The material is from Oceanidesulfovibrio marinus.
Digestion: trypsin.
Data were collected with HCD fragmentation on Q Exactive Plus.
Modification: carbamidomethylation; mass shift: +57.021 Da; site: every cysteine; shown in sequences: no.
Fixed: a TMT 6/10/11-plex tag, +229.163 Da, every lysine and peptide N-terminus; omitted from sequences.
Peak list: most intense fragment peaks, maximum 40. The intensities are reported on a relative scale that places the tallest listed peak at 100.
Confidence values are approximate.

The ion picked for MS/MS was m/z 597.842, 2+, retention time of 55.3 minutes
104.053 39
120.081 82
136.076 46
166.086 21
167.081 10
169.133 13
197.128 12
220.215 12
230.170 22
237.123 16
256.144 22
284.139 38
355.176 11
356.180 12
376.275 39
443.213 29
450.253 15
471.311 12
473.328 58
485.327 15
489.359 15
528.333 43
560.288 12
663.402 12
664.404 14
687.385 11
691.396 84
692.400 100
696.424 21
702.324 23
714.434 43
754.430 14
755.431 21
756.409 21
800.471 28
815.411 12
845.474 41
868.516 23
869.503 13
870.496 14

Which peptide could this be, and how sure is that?
1) GVVAGTMLAF: 99%

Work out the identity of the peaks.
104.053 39 imm(M)
120.081 82 imm(F)
136.076 46 ?
166.086 21 y1
167.081 10 ?
169.133 13 ?
197.128 12 ?
220.215 12 ?
230.170 22 intact tag
237.123 16 y2
256.144 22 ?
284.139 38 ?
355.176 11 ?
356.180 12 ?
376.275 39 ?
443.213 29 ?
450.253 15 ?
471.311 12 ?
473.328 58 ?
485.327 15 b3
489.359 15 ?
528.333 43 ?
560.288 12 ?
663.402 12 ?
664.404 14 ?
687.385 11 ?
691.396 84 ?
692.400 100 ?
696.424 21 b6-H2O
702.324 23 ?
714.434 43 b6
754.430 14 ?
755.431 21 ?
756.409 21 ?
800.471 28 ?
815.411 12 ?
845.474 41 b7
868.516 23 ?
869.503 13 ?
870.496 14 ?

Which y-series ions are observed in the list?
y1 and y2.

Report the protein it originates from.
Molybdenum transport system permease (modB, A0A6P1ZJ66), residues 153 to 162.

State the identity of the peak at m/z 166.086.
It is y1 at m/z 166.086: the last residue (F), charge 1+.